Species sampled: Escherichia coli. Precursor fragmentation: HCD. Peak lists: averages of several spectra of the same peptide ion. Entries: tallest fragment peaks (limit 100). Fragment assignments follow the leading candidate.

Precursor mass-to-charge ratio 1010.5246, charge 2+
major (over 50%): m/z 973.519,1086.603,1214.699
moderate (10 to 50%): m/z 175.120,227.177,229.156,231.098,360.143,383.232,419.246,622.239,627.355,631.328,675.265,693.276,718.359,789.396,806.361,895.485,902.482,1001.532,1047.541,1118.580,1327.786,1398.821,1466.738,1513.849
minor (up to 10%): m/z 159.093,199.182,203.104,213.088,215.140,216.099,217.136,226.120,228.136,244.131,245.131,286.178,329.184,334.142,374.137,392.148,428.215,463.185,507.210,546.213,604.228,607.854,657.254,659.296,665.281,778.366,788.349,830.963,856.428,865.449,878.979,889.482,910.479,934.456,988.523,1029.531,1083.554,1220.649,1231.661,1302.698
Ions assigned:
175.120  y1
203.104  a2
213.088  b2-H2O
217.136  MI-CO internal
231.098  b2
245.131  MI internal
334.142  FDA internal
360.143  b3
374.137  EFD-H2O internal
392.148  EFD internal
419.246  y3
463.185  EFDA internal
507.210  b4
604.228  b5-H2O
607.854  y11(2+)
622.239  b5
631.328  y5
665.281  a6
675.265  b6-H2O
693.276  b6
718.359  y6
778.366  a7
788.349  b7-H2O
789.396  y7
806.361  b7
830.963  y15(2+)
895.485  y16(2+)
902.482  y8
934.456  b8
973.519  y9
1001.532  p-H2O(2+)
1029.531  b9-H2O
1047.541  b9
1086.603  y10
1118.580  b10
1214.699  y11
1231.661  b11
1302.698  b12
1327.786  y12
1398.821  y13
1513.849  y14
Potential peptides: {"TEEFDAIKIALASPDMIR": "almost certain, 99%"}
Molecular formula: C89H146N22O29S
Theoretical neutral mass: 2019.0347 Da
Bond coverage: 14 of 17
Protein match: DNA-directed RNA polymerase subunit beta' (rpoC, P0A8T7)
Taxon: Escherichia coli